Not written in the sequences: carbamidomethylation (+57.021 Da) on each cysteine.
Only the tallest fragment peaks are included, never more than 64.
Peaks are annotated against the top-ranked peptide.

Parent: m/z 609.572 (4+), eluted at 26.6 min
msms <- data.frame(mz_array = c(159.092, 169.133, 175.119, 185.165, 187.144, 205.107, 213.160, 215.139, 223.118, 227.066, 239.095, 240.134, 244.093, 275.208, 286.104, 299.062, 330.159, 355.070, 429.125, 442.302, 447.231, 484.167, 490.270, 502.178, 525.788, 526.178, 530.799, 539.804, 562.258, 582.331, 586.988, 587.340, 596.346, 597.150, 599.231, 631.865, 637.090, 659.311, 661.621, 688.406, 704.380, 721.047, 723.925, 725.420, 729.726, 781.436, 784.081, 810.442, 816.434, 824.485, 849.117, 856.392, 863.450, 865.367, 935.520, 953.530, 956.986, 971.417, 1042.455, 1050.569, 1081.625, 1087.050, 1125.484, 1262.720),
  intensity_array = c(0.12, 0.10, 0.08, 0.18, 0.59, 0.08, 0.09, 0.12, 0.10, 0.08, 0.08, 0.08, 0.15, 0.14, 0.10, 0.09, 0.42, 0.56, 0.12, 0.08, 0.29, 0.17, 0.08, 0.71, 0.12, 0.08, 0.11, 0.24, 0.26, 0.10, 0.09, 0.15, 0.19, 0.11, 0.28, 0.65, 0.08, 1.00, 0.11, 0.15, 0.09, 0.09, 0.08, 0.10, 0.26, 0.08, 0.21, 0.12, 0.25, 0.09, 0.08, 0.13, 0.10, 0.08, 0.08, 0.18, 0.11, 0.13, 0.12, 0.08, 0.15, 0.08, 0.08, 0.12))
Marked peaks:
175.119 → y1
447.231 → y4
562.258 → y5
659.311 → y6
330.159 → y6²⁺
213.160 → b2
539.804 → b10²⁺
596.346 → b11²⁺
1262.720 → b12
631.865 → b12²⁺
688.406 → b13²⁺
723.925 → b14²⁺
781.436 → b15²⁺
856.392 → y9-H2O
971.417 → y10-H2O
1042.455 → y11-H2O
530.799 → b10-H2O²⁺
587.340 → b11-H2O²⁺
185.165 → a2
244.093 → int ADG
Suggested sequence: VLADHARTITIALADGGTPDNTGR
Probability correct: 0.90
Formula: C102H171N33O36; Theoretical neutral mass: 2434.2564 Da; Protein: Alanine--tRNA ligase, cytoplasmic (AlaRS, Q9VLM8); Location: 296-319

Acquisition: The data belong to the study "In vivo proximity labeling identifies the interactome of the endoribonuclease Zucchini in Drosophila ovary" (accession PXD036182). Organism of origin: Drosophila melanogaster. Conditions of this sample: material: ovary; genotype: transgenic Zucchini-TurboID; treatment: bait: Zucchini-TurboID; extract: streptavidin-enriched biotinylated peptides. Protease for the digest: trypsin. Acquired on Orbitrap Eclipse with HCD.